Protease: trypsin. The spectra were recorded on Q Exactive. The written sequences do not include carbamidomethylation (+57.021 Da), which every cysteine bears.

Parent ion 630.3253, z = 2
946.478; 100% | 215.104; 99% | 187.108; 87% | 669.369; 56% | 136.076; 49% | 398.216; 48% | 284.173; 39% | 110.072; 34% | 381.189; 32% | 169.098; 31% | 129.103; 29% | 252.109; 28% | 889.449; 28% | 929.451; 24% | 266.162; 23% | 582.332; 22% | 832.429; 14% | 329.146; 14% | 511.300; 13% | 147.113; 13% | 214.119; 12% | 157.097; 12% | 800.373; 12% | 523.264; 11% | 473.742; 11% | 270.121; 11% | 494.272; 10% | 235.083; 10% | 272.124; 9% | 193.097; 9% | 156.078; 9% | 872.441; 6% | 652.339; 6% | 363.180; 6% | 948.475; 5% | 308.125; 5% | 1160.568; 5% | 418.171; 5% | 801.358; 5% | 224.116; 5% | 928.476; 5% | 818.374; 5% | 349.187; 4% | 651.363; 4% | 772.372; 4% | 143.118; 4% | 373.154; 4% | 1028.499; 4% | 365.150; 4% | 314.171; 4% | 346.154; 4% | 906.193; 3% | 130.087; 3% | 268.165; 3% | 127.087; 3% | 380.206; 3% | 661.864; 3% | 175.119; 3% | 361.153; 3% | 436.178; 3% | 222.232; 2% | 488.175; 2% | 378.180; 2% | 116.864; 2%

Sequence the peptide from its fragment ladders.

Taking the precursor at m/z 630.3253 with its charge of 2+, we get a neutral mass of 1258.636 Da.

y ions read from the C-terminal end; the starting point is water plus a proton (19.018):
y1 147.113: +128.095 = K
y2 284.173: +137.060 = H
y3 398.216: +114.043 = N
y4 511.300: +113.084 = L/I
y5 582.332: +71.032 = A
y6 669.369: +87.037 = S
y7 832.429: +163.060 = Y
y8 889.449: +57.020 = G
y9 946.478: +57.029 = G
y11 1160.568: +214.090 = a gap that fits D + V (order open)
Last y -> MH+ (whole peptide): 99.08 = V

b series, read from the N-terminus, starting from a proton (1.007):
b2 215.104: +214.097 = a gap that fits D + V (order open)
b3 314.171: +99.067 = V

The complement of y 1160.568 lies 115.02 from b 215.104: D

Peptide matched to the spectrum: VDVGGYSAINHK, computed mass 1258.631 Da. The ladders do not distinguish L from I.

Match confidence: 99%
Fragment assignments: imm. H = 110.072, y1-H2O+ = 129.103, y1-NH3+ = 130.087, imm. Y = 136.076, y1+ = 147.113, VG internal = 157.097, a2+ = 187.108, VGG internal = 214.119, b2+ = 215.104, NH-CO internal = 224.116, NH internal = 252.109, y2-H2O+ = 266.162, DVG internal = 272.124, y2+ = 284.173, GYS internal = 308.125, b3+ = 314.171, DVGG internal = 329.146, y3-H2O+ = 380.206, y3-NH3+ = 381.189, y3+ = 398.216, y9++ = 473.742, y4-NH3+ = 494.272, y4+ = 511.300, y5+ = 582.332, y6-H2O+ = 651.363, y6-NH3+ = 652.339, y6+ = 669.369, y7+ = 832.429, y8+ = 889.449, y9-H2O+ = 928.476, y9-NH3+ = 929.451, y9+ = 946.478, y11+ = 1160.568